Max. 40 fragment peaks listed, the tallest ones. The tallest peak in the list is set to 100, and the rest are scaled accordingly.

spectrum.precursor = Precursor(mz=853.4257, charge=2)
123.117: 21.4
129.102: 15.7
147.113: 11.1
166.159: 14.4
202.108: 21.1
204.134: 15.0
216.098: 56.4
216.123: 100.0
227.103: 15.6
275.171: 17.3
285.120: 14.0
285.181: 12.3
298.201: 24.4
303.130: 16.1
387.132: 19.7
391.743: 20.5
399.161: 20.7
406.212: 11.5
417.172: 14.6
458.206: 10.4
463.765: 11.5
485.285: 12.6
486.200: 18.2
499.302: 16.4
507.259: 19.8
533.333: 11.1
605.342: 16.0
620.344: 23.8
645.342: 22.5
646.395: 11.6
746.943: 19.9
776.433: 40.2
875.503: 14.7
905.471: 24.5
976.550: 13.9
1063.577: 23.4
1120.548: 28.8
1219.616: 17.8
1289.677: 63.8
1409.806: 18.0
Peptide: TNSNPESTVGVLTMAGK - 99%
Intensity explained: 49%
Bonds covered: 13 of 16
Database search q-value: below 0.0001
Observed mass: 1704.837 Da
Peak annotations: y1 = 147.113; y2 = 204.134; y3 = 275.171; y4 = 406.212; y5 = 507.259; y6 = 620.344; y8 = 776.433; y9 = 875.503; y10 = 976.550; y11 = 1063.577; y13 = 1289.677; y13^2+ = 645.342; b2 = 216.098; b3 = 303.130; b4 = 417.172; y1-18 = 129.102; b3-18 = 285.120; b4-18 = 399.161; PE internal = 227.103

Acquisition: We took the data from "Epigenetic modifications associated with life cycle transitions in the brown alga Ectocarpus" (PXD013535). The specimen is from Ectocarpus siliculosus. The sample: strain: Ec32; material: histones from isolated nuclei; extract: acid-extracted histones, SDS-PAGE gel band, protease digest. Proteins were cut into peptides with trypsin. For these measurements the instrument was Q Exactive HF-X and fragmentation was done by HCD.